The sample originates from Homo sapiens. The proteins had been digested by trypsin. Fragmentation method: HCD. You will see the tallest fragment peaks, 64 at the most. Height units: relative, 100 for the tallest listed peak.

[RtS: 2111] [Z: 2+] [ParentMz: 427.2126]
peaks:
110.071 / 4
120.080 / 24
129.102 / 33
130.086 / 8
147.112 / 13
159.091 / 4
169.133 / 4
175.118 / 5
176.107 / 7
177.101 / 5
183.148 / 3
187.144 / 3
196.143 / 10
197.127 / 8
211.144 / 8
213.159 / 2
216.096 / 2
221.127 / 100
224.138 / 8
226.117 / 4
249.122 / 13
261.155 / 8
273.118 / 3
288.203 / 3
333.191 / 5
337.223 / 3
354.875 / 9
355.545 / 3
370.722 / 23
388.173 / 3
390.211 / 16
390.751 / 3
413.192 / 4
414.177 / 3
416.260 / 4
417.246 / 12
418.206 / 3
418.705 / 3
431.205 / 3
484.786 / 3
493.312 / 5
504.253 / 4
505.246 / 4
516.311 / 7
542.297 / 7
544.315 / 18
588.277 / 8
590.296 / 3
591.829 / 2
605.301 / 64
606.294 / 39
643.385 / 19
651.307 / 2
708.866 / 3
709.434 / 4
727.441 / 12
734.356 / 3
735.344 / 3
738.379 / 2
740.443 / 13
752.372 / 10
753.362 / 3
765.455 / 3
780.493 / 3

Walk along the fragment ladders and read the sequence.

Precursor m/z 427.2126, charge 2+, neutral mass 852.411 Da.

From a start of water plus a proton (19.018), the y ions read from the C-terminal end:
y1 147.112: +128.094 = K
y2 333.191: +186.079 = W
y3 390.211: +57.020 = G
y4 504.253: +114.042 = N
y5 605.301: +101.048 = T
y6 752.372: +147.071 = F
Last y ion to whole peptide (MH+): 101.05 = T

The peptide matched here is TFTNGWK; its mass is calculated as 852.413 Da.

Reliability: 0.99
Explained peaks:
120.080	imm F
129.102	y1-18
130.086	y1-17
147.112	y1
159.091	imm W
216.096	int TN
221.127	a2
249.122	b2
273.118	int TNG
333.191	y2
390.211	y3
418.206	p-18^2
418.705	p-18^2 13C
504.253	y4
588.277	y5-17
605.301	y5
734.356	y6-18
735.344	y6-17
752.372	y6